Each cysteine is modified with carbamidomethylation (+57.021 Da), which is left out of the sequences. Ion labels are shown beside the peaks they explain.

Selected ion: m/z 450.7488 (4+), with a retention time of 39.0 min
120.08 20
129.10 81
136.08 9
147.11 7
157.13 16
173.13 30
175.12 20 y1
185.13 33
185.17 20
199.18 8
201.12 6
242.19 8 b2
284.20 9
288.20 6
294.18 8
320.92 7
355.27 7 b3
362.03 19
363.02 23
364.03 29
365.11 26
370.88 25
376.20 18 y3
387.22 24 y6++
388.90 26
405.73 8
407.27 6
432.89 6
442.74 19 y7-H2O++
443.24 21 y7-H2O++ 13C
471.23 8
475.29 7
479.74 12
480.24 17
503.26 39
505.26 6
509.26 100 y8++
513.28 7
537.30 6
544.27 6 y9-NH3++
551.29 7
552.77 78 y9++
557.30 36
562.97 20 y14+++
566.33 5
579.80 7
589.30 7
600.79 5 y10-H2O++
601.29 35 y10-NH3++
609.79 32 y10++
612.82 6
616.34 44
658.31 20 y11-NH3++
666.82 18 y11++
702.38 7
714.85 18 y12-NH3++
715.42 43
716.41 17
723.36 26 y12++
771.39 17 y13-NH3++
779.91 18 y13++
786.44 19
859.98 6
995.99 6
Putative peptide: IKLLNNSDERLQNSR
Probability: 99%
Mods: none
Molecular formula: C74H130N26O26
Precursor error: +0.6 ppm
Cleavages seen: 10 of 14
Species: Homo sapiens
Observed mass: 1798.966 Da
Stretches of unproven order: D8-E9, R10-Q12, N13-S14

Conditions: The biological material was derived from Homo sapiens. Proteins were proteolysed with trypsin. The method of fragmentation was HCD.